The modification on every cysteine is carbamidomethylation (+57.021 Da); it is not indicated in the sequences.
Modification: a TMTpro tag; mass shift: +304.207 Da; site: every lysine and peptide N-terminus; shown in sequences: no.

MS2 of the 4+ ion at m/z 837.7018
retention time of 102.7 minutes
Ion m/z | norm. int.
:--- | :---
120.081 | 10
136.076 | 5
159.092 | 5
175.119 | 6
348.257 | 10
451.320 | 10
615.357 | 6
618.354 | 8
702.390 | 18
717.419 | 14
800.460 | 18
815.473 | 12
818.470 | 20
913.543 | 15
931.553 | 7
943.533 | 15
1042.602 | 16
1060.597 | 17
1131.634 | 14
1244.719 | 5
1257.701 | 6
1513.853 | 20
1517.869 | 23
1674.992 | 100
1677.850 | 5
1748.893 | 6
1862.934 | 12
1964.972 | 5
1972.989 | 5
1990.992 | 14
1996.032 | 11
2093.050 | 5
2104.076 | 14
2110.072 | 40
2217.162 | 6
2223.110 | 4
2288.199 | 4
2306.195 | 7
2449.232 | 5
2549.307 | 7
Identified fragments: y_1 175.119, y_6 615.357, y_7 702.390, y_8 815.473, y_9 943.533, y_10 1042.602, y_16 1677.850, y_17 1748.893, y_18 1862.934, y_19 1990.992, y_20 2104.076, y_21 2217.162, y_22 2288.199, b_3 618.354, b_4 717.419, b_5 818.470, b_6 931.553, b_7 1060.597, b_8 1131.634, b_9 1244.719, b_16 1996.032, b_17 2110.072, b_19 2306.195, y_19-H2O 1972.989, b_5-H2O 800.460, b_6-H2O 913.543, b_17-NH3 2093.050, a_1 348.257
Match: AQNVTLEAILQNATSDNPVVQLSAVQAAR with a sodium ion in place of a proton (+21.982 Da) (unlocalised) - 90%
Protein: Importin subunit alpha (Kpna3, Q56R18) | Protein positions: 68-96 | Organism: Rattus norvegicus | Neutral mass: 3346.778 Da

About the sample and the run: This sample is of Rattus norvegicus origin. Sample details: material: hippocampus; time: young adult (8 weeks old at start); tmt mix: ethanol gavage and water gavage rats; fraction: 10. Proteins were subjected to digestion with trypsin. The measurements were made on Q Exactive HF.